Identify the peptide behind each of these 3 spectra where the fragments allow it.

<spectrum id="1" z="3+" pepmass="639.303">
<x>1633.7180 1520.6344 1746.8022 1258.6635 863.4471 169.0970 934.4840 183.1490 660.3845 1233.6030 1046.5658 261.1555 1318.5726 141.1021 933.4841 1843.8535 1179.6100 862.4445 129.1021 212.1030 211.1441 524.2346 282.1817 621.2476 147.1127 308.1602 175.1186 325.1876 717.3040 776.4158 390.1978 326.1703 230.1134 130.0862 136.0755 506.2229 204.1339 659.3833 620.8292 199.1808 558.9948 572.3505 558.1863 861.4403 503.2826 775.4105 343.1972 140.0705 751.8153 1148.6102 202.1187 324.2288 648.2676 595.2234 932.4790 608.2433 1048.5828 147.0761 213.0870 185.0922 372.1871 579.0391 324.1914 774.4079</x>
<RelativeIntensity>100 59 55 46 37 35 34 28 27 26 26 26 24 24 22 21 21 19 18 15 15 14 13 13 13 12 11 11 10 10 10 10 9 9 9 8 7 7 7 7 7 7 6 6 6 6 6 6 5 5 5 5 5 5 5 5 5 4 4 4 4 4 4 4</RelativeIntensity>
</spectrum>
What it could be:
1. QKDDPVANM(ox)EPVQGENK isolated at M+1 - 0.40
2. anything else - 0.60
Assigned peaks: 147.1127 y1 +K; 261.1555 y2 +N; 390.1978 y3 +E; 372.1871 b3 +QKD; 129.1021 y1-H2O; 130.0862 y1-NH3

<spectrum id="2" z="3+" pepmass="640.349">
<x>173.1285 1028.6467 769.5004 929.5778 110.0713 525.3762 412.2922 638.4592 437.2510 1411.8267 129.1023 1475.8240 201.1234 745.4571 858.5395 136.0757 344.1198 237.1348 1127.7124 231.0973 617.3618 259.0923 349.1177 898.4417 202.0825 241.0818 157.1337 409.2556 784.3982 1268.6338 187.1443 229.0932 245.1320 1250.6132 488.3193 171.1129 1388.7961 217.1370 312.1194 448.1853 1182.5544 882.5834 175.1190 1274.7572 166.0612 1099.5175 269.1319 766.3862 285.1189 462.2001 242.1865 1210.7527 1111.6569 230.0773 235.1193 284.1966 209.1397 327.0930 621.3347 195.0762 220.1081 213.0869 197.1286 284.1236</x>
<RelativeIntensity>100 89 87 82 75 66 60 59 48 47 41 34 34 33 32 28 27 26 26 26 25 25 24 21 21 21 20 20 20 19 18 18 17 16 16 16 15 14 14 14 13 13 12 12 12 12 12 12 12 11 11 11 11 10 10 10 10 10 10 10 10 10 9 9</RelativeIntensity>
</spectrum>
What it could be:
1. EEAISNM(ox)VVALKELSIR isolated at M+1 - 0.99
Modifications: oxidation on M7
Elemental formula: C82H144N22O28S
Explained intensity: 39%
Assigned peaks: 175.1190 y1 +R; 488.3193 y4 +LSI; 617.3618 y5 +E; 745.4571 y6 +K; 858.5395 y7 +L; 929.5778 y8 +A; 1028.6467 y9 +V; 1127.7124 y10 +V; 1274.7572 y11 +M(ox); 1388.7961 y12 +N; 1475.8240 y13 +S; 259.0923 b2 +EE; 1210.7527 y11-CH4SO; 1411.8267 y13-CH4SO; 241.0818 b2-H2O; 312.1194 b3-H2O; 231.0973 a2; 284.1966 int(VAL); 349.1177 int(SNM(ox)); 412.2922 int(VALK); 448.1853 int(SNM(ox)V); 462.2001 int(ISNM(ox))

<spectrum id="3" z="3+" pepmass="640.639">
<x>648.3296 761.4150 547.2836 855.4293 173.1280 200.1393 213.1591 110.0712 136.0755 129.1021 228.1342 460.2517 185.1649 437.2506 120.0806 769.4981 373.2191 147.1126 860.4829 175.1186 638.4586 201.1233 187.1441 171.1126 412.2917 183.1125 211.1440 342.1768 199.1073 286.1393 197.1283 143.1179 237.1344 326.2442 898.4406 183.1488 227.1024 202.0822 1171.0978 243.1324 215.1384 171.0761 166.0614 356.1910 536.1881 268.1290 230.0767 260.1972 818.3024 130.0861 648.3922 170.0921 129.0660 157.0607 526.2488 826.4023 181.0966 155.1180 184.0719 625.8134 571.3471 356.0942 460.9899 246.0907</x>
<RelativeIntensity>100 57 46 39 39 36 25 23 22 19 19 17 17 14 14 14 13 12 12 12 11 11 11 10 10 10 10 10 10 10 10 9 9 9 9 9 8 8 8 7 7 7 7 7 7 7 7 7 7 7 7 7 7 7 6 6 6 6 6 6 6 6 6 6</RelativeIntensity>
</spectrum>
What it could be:
1. NINMDN(deam)DLEVLTSSPTR - 0.80
2. NIN(deam)MDNDLEVLTSSPTR - 0.05
Assigned peaks under the best match: 175.1186 y1 +R; 373.2191 y3 +PT; 460.2517 y4 +S; 547.2836 y5 +S; 648.3296 y6 +T; 761.4150 y7 +L; 860.4829 y8 +V; 228.1342 b2 +NI; 342.1768 b3 +N; 818.3024 b7; 356.1910 y3-NH3; 200.1393 a2; 268.1290 int(SPT-H2O); 286.1393 int(SPT)

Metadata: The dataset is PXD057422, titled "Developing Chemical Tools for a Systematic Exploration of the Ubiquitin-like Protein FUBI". The sample derives from Homo sapiens. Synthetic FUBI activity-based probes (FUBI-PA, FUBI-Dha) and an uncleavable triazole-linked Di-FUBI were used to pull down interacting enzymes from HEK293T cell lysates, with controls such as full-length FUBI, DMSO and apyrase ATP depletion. Experimental condition: strain: HEK293T; material: cell lysate pulldown; extract: neutravidin affinity pulldown. The proteins underwent trypsin digestion. Which instrument? Orbitrap Exploris 480. Fragment peaks have been charge-reduced to 1+ wherever their charge could be determined.